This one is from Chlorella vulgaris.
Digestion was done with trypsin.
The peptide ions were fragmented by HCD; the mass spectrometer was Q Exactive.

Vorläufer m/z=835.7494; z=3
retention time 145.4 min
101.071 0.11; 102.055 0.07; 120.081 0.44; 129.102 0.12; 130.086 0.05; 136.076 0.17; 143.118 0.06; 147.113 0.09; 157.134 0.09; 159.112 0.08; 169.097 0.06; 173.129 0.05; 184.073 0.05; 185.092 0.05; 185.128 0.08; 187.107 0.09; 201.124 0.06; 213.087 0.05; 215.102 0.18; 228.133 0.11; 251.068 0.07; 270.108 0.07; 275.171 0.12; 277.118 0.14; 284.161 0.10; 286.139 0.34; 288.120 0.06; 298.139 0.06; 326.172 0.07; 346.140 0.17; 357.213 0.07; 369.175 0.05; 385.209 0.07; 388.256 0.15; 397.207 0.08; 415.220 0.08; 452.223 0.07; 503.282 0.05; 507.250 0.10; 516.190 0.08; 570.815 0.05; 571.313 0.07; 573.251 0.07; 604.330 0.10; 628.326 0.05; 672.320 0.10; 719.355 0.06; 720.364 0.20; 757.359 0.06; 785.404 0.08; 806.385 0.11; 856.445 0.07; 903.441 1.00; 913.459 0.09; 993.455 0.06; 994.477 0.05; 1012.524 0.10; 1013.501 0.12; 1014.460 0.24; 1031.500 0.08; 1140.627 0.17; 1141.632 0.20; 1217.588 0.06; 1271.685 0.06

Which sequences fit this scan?
VDAVTGEIAGVFESVQPSDTDLGAK 99%

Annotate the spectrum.
147.113 → y1+
275.171 → y3+
388.256 → y4+
503.282 → y5+
604.330 → y6+
719.355 → y7+
806.385 → y8+
903.441 → y9+
452.223 → y9++
1031.500 → y10+
1217.588 → y12+
215.102 → b2+
286.139 → b3+
385.209 → b4+
672.320 → b7+
785.404 → b8+
856.445 → b9+
913.459 → b10+
1012.524 → b11+
129.102 → y1-H2O+
130.086 → y1-NH3+
201.124 → y2-NH3+
507.250 → y10-H2O++
187.107 → a2+
357.213 → a4+
157.134 → int. IA-CO
185.092 → int. PS
185.128 → int. IA
228.133 → int. VQ
270.108 → int. TGE-H2O
277.118 → int. FE
288.120 → int. TGE
516.190 → int. PSDTD
101.071 → Q immonium
102.055 → E immonium
120.081 → F immonium

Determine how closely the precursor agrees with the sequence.
With a calculated m/z of 835.7500, the error comes to -0.7 ppm.

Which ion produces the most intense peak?
The peak at m/z 903.441 belongs to y9+, i.e. the last 9 residues (PSDTDLGAK), charge 1+.